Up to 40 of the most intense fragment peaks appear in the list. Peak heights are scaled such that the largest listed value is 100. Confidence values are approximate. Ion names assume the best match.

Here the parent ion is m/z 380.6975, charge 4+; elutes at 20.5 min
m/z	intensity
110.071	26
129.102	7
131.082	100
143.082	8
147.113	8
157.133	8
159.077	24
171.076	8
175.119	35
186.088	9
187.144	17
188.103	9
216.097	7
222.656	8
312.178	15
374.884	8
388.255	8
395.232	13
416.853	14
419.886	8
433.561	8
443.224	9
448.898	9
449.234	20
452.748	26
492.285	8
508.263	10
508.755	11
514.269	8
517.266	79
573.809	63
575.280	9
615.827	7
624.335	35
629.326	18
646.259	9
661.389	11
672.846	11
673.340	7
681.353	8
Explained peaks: 110.071 (immonium H), 131.082 (a2+), 159.077 (b2+), 175.119 (y1+), 186.088 (int AN), 188.103 (int NT-CO), 216.097 (int NT), 312.178 (y2+), 395.232 (y6++), 449.234 (y3+), 452.748 (y7++), 508.263 (y8-H2O++), 508.755 (y8-NH3++), 517.266 (y8++), 573.809 (y9++), 615.827 (y10-NH3++), 624.335 (y10++), 672.846 (y11-NH3++), 673.340 (b12++), 681.353 (y11++)
Best match: SANTLEDRLAHHR
Confidence: 99%
Next best: nothing close
Mods: none
Elemental formula: C62H102N24O21
Monoisotopic mass: 1518.7651 Da
Mass error: -2.8 ppm
Backbone bonds with an ion: 9 of 12
From protein: DnaJ homolog subfamily C member 10 (DNAJC10, Q8IXB1)
Residues: 354-366
Precursor neutral mass: 1518.761 Da
Peptide ends: one end was not made by the enzyme
Residues the ladder does not order: S1-A2, R8-A10

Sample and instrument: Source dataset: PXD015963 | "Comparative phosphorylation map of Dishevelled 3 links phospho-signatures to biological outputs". Sample species: Homo sapiens. Experimental condition: strain: HEK293T; material: cells, anti-FLAG immunoprecipitate (DVL3 gel band); genotype: FLAG-DVL3 overexpression; treatment: RIPK4 co-expression; extract: unenriched digest. Enzymatic digestion was performed using trypsin. Mass spectrometer LTQ Orbitrap Elite, fragmentation HCD.